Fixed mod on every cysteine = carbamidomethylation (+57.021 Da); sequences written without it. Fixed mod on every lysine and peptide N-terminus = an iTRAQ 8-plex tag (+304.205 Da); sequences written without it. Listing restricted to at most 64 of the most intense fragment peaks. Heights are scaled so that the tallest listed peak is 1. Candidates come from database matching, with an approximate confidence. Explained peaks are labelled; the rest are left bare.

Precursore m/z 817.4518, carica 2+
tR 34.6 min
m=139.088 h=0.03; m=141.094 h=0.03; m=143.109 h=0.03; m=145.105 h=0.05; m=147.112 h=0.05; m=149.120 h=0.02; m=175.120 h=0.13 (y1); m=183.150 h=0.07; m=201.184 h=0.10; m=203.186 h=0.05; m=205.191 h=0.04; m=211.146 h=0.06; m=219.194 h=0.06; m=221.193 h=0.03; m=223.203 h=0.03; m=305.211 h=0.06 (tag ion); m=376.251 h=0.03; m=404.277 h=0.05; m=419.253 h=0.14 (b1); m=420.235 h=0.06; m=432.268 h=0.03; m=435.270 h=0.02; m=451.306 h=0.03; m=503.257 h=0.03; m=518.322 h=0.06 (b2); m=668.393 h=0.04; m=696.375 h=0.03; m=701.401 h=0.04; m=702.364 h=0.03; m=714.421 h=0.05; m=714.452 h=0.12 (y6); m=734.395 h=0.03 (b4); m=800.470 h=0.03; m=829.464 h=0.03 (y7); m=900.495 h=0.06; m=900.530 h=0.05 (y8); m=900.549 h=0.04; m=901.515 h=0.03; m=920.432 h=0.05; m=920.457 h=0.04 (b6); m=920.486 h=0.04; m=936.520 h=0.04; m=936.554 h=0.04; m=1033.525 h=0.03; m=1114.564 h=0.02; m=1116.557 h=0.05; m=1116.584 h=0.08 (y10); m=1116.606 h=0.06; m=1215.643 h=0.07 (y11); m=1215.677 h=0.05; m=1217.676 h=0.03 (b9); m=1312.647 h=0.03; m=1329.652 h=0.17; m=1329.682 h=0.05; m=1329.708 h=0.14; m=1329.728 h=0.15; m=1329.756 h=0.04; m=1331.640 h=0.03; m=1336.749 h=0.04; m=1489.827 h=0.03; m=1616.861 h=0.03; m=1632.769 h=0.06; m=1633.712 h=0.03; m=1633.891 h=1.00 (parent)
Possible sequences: {"NVTDADILALER": "99%"}
Modifications: only the fixed ones
Formula: C63[13C]7H120N19[15N]O24
Calculated monoisotopic mass: 1632.8990 Da
Mass error: -6.1 ppm
Cleavages seen: 7 of 11
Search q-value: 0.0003
From protein: G protein-coupled receptor 89B (GPR89A, A0ABI7ZKZ9)
Position in protein: 180-191
Precursor neutral mass: 1632.889 Da

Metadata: Species of origin: Felis catus. Recorded for this sample: time: 7 days post-infection. Proteins were subjected to digestion with trypsin. Mass spectrometer used: TripleTOF 5600.